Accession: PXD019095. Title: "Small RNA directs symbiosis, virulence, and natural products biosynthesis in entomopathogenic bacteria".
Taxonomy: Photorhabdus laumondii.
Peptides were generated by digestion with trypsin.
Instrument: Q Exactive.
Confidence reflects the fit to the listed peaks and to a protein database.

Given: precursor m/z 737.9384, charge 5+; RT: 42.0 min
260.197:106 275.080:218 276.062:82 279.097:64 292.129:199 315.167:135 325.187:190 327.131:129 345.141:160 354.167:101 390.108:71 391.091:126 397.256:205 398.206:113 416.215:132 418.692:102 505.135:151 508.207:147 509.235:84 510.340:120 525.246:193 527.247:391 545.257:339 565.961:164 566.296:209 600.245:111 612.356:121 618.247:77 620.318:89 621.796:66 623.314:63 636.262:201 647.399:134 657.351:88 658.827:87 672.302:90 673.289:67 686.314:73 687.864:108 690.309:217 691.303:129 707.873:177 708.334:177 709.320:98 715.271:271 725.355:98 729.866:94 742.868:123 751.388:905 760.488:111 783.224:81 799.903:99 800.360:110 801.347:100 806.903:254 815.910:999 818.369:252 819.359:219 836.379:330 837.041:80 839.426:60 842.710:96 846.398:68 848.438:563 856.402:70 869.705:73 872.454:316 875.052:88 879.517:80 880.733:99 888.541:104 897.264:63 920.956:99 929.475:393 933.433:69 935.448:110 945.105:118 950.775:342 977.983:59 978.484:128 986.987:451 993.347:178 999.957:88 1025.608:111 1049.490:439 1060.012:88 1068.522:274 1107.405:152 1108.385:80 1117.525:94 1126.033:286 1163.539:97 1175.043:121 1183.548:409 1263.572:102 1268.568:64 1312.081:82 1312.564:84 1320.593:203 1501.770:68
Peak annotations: 260.197 = y2, 397.256 = y3, 510.340 = y4, 647.399 = y5, 760.488 = y6, 888.541 = y7, 1025.608 = y8, 657.351 = y10^2+, 707.873 = y11^2+, 1501.770 = y12, 751.388 = y12^2+, 815.910 = y13^2+, 872.454 = y14^2+, 929.475 = y15^2+, 986.987 = y16^2+, 1068.522 = y17^2+, 1126.033 = y18^2+, 1183.548 = y19^2+, 1263.572 = y20^2+, 842.710 = y20^3+, 880.733 = y21^3+, 950.775 = y23^3+, 315.167 = b3, 416.215 = b4, 545.257 = b5, 836.379 = b7, 933.433 = b8, 1320.593 = b11, 806.903 = y13-H2O^2+, 920.956 = y15-NH3^2+, 977.983 = y16-H2O^2+, 978.484 = y16-NH3^2+, 1060.012 = y17-NH3^2+, 1117.525 = y18-NH3^2+, 1175.043 = y19-NH3^2+, 1312.081 = y21-NH3^2+, 398.206 = b4-H2O, 527.247 = b5-H2O, 690.309 = b6-H2O, 818.369 = b7-H2O, 819.359 = b7-NH3, 275.080 = int NC[+57.0215], 276.062 = int C[+57.0215]D, 279.097 = int DY, 292.129 = int YQ, 325.187 = int PIN, 327.131 = int NTE-H2O, 345.141 = int NTE, 390.108 = int NC[+57.0215]D, 391.091 = int C[+57.0215]DD, 505.135 = int NC[+57.0215]DD, 508.207 = int NTEY, 600.245 = int PINC[+57.0215]D, 715.271 = int PINC[+57.0215]DD, 691.303 = b6-H2O 13C, 1312.564 = y21-NH3^2+ 13C
Shortlist:
#1 SINTEYQPINC[+57.0215]DDYDNLESTC[+57.0215]QHQLHLHIK (prob. 99%)
PTMs: carbamidomethylation on C11 and carbamidomethylation on C21 | Error: -0.5 ppm | Share of listed intensity explained: 68% | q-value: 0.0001 | Protein: Rho-binding antiterminator (rof, A0A6L9JK68) | Protein's organism: Photorhabdus laumondii | Precursor neutral mass: 3684.656 Da